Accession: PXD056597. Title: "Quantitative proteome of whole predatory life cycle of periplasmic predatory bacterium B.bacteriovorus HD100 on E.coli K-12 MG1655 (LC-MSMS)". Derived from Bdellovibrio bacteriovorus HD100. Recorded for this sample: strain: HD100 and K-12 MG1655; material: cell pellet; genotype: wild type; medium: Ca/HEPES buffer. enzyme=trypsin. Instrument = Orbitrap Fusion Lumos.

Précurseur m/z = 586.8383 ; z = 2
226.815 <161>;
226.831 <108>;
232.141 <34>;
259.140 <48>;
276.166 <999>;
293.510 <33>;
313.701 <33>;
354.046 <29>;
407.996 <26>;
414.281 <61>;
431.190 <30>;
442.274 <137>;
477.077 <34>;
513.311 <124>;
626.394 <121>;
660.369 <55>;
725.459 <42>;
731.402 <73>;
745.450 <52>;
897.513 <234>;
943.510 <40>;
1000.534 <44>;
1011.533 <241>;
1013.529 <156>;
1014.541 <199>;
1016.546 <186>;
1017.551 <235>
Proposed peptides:
1. [TMTpro]-HAIVGDTR, probability 98%
Elemental formula: C44[13C]7H86N14[15N]2O15; Monoisotopic mass: 1171.6634 Da; Precursor mass error: -1.2 ppm; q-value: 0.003; Protein match: Pseudouridine synthase Rlu family protein (Bd1323, Q6MND5); Protein's organism: Bdellovibrio bacteriovorus; Observed mass: 1171.662 Da; Order taken from the database: G5-D6, T7-R8
Peak identities: {"259.140": "y2-NH3", "276.166": "y2", "414.281": "a1", "431.190": "y4-NH3", "442.274": "b1", "513.311": "b2", "626.394": "b3", "660.369": "y6", "725.459": "b4", "731.402": "y7", "897.513": "b6"}